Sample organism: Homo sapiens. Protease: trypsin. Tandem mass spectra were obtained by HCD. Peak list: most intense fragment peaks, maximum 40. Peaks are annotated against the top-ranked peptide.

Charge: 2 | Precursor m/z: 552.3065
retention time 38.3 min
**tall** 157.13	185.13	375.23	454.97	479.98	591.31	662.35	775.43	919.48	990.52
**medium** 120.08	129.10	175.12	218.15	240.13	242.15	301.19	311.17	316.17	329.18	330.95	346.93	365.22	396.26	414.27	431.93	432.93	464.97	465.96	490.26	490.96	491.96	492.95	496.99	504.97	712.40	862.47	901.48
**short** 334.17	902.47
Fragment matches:
175.12: y1
375.23: y3
490.26: y4
591.31: y5
662.35: y6
775.43: y7
862.47: y8
919.48: y9
990.52: y10
185.13: b2
242.15: b3
329.18: b4
901.48: y9-18
311.17: b4-18
157.13: a2
301.19: a4
Peptide call: LAGSLATDLSR
Match confidence: 99%
PTMs: none
Monoisotopic mass: 1102.5982 Da
Share of listed intensity explained: 63%
Bond coverage: 9 of 10
Source protein: Putative uncharacterized protein LINC02908 (LINC02908, Q6ZV77)
Residues: 92-102
Species: Homo sapiens
Observed mass: 1102.598 Da
Residues whose order the peaks leave open: L9-S10